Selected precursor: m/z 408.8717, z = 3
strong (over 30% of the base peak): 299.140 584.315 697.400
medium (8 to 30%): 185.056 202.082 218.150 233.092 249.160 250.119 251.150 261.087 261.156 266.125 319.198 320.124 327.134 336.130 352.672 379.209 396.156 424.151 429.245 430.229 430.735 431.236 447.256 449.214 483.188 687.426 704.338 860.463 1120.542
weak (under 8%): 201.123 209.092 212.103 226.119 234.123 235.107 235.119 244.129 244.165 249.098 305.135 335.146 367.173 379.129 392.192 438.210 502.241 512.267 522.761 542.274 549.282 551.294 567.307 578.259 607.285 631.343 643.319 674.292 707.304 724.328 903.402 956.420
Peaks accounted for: y2 (218.150); y3 (319.198); y4 (447.256); y5 (584.315); y6 (697.400); y7 (860.463); y7++ (430.735); y8++ (512.267); b2 (202.082); y2-NH3 (201.123); y4-H2O (429.245); y4-NH3 (430.229); y9-NH3 (1120.542); b2-NH3 (185.056); internal LH (251.150); internal HQ (266.125); internal YY-CO (299.140); internal YY (327.134); internal HQT (367.173); internal LHQ (379.209); internal HQTA (438.210); internal YLHQ (542.274); y7++ isotope (431.236)
Best match: SNYYLHQTAK [0.99]
PTMs: none; Elemental formula: C55H81N15O17; Mass error: -0.2 ppm; Intensity explained: 64%; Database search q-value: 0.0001; From protein: ATP-dependent RNA helicase HAS1 (HAS1, Q03532); Protein positions: 435-444; Protein's organism: Saccharomyces cerevisiae; Observed mass: 1223.593 Da; Stretches of unproven order: S1-N2, A9-K10

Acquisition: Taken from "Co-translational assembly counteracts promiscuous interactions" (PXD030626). Sample: Saccharomyces cerevisiae. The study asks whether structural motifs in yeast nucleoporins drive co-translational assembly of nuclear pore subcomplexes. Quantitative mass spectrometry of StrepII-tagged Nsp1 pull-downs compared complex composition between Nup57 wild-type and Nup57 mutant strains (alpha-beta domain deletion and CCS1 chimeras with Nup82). The protease here was trypsin. The mass spectrometer was Orbitrap Fusion Lumos. Processing: isotope clusters collapsed and converted to charge 1; other peaks left as measured.